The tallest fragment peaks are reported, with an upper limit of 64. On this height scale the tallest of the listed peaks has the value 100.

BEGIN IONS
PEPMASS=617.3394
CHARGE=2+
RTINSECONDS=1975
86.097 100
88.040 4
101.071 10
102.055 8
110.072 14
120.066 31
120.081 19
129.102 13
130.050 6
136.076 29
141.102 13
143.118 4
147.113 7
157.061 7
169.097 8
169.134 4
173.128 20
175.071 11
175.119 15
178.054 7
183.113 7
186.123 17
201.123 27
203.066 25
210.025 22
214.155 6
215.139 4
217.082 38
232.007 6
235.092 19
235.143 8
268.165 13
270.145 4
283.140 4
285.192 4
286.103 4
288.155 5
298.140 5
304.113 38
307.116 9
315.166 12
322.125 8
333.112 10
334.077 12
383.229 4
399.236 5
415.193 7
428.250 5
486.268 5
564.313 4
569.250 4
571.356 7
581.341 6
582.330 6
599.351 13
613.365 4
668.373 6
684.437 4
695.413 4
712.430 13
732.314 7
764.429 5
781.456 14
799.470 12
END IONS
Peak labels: 86.097 = immonium L/I; 88.040 = immonium D; 102.055 = y1-H2O; 120.066 = y1; 129.102 = a1; 173.128 = SL-CO internal; 175.071 = SD-CO internal; 183.113 = SL-H2O internal; 201.123 = SL internal; 203.066 = SD internal; 217.082 = y2-H2O; 235.092 = y2; 268.165 = b2-NH3; 270.145 = SLS-H2O internal; 285.192 = b2; 288.155 = SLS internal; 304.113 = y3-H2O; 315.166 = NSL internal; 322.125 = y3; 399.236 = b3; 428.250 = NSLL internal; 486.268 = b4; 571.356 = a5; 581.341 = b5-H2O; 582.330 = b5-NH3; 599.351 = b5; 684.437 = a6; 695.413 = b6-NH3; 712.430 = b6; 781.456 = b7-H2O; 799.470 = b7
Potential peptides:
* [+57.0215]-VKNSLLSLSDT, 65%
* VK[+57.0215]NSLLSLSDT, 10%
Precursor neutral mass: 1232.664 Da

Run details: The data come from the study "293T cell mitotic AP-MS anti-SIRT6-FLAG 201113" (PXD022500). The sample originates from Homo sapiens. Experimental condition: strain: HEK293T; material: cells; treatment: paclitaxel (mitotic arrest); time: mitosis; medium: DMEM with 10% fetal bovine serum; extract: anti-FLAG immunoprecipitation, in-gel digest. enzyme=trypsin. The instrument was Q Exactive HF, and the fragmentation method was HCD.